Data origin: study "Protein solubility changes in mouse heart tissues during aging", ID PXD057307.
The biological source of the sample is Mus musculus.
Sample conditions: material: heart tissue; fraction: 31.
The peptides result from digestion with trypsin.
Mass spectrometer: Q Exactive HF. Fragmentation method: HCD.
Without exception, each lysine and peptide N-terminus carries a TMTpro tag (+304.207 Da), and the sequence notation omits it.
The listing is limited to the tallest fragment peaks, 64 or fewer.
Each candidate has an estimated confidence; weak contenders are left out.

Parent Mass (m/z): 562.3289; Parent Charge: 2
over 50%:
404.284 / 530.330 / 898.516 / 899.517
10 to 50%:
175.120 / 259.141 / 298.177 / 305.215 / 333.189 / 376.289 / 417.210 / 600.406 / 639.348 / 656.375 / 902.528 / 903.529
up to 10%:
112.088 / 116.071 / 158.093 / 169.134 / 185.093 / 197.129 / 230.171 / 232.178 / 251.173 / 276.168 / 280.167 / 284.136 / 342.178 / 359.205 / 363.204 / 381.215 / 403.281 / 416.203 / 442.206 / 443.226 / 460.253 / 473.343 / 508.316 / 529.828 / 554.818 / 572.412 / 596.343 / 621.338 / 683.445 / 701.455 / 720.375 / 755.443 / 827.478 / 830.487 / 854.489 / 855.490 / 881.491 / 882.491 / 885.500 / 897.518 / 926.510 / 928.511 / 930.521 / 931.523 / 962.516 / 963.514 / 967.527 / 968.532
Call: VPVTM(+15.99)TR 0.98
Elemental formula: C42[13C]7H87N11[15N]2O14S
Matched intensity: 45%
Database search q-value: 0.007
Precursor neutral mass: 1122.643 Da
Order taken from the database: P2-V3
Peaks accounted for: 175.12 y1, 276.17 y2, 720.38 y6, 404.28 b1, 600.41 b3, 701.46 b4, 158.09 y1-NH3, 259.14 y2-NH3, 359.21 y3-CH4SO, 460.25 y4-CH4SO, 656.38 y6-CH4SO, 683.45 b4-H2O, 830.49 b5-H2O, 931.52 b6-H2O, 376.29 a1, 473.34 a2, 572.41 a3, 530.33 parent-CH4SO^2, 280.17 PVT-H2O internal, 298.18 PVT internal, 112.09 imm. R-NH3, 305.22 whole tag